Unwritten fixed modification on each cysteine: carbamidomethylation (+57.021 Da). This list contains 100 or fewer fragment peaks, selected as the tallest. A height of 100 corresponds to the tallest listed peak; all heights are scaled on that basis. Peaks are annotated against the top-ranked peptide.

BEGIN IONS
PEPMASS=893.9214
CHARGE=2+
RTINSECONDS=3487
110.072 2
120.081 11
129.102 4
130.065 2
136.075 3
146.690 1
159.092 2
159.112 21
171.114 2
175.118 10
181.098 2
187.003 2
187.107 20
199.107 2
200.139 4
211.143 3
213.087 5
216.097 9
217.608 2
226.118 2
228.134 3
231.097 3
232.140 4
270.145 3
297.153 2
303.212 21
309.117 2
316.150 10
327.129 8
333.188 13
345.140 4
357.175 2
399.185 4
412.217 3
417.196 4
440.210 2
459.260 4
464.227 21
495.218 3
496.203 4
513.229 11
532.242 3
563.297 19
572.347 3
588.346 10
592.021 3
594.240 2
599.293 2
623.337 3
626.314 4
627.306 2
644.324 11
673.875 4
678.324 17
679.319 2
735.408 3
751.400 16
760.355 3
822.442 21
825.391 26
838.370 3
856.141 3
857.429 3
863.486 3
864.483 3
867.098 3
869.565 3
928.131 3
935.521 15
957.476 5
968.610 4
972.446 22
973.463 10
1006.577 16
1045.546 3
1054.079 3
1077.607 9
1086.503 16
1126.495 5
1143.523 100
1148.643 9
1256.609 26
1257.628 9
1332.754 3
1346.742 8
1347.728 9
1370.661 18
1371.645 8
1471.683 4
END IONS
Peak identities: 120.08 Imm-F | 159.11 a2 | 171.11 internal-IG | 175.12 y1 | 187.11 b2 | 200.14 internal-NI-CO | 213.09 internal-ET-H2O | 216.10 internal-TN | 228.13 internal-NI | 231.10 internal-ET | 232.14 y2 | 316.15 b3 | 327.13 internal-ETN-H2O | 333.19 y3 | 345.14 internal-ETN | 399.19 b4-H2O | 417.20 b4 | 464.23 y4 | 513.23 b5-H2O | 563.30 y5 | 626.31 b6-H2O | 644.32 b6 | 678.32 y6 | 825.39 y7 | 1086.50 y9 | 1126.50 y10-NH3 | 1143.52 y10 | 1256.61 y11 | 1370.66 y12
Match: SVETNIGNFFDVMTGR
Probability correct: 99%
Molecular formula: C77H119N21O26S | Theoretical neutral mass: 1785.8356 Da | Share of listed intensity explained: 57% | Protein match: Complement C1q tumor necrosis factor-related protein 3 (C1QTNF3, Q9BXJ4) | Location: 139-154 | Protein's organism: Homo sapiens | Measured neutral mass: 1785.828 Da | Residues whose order the peaks leave open: S1-V2, N8-F9

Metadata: The analysed material came from Homo sapiens. These are HCD spectra.